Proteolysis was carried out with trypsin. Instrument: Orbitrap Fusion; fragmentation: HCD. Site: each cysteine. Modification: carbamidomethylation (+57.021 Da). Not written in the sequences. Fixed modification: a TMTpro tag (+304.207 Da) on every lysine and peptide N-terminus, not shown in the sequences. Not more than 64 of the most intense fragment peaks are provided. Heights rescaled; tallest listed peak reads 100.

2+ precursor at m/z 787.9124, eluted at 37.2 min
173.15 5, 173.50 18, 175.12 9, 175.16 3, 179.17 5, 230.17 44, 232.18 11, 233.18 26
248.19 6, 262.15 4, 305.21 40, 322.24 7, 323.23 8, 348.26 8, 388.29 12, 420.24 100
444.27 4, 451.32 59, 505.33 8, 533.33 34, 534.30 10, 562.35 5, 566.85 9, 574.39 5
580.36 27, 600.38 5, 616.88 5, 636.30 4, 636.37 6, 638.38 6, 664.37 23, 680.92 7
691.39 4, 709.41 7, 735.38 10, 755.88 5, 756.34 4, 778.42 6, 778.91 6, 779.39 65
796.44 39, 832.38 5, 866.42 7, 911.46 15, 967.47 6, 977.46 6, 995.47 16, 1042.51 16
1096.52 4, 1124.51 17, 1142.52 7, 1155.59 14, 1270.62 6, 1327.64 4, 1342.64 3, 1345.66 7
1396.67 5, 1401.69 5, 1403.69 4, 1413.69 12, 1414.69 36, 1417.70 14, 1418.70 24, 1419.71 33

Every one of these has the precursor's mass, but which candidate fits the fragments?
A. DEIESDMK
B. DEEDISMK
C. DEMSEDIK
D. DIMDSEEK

DIMDSEEK (D).

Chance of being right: 0.99
Fragment matches: 305.21 -> intact tag | 420.24 -> b1+ | 451.32 -> y1+ | 505.33 -> a2+ | 533.33 -> b2+ | 562.35 -> y2-H2O+ | 580.36 -> y2+ | 636.37 -> a3+ | 664.37 -> b3+ | 691.39 -> y3-H2O+ | 709.41 -> y3+ | 778.42 -> y4-H2O+ | 778.91 -> parent-H2O++ | 779.39 -> b4+ | 796.44 -> y4+ | 866.42 -> b5+ | 911.46 -> y5+ | 967.47 -> a6+ | 977.46 -> b6-H2O+ | 995.47 -> b6+ | 1042.51 -> y6+ | 1096.52 -> a7+ | 1124.51 -> b7+ | 1155.59 -> y7+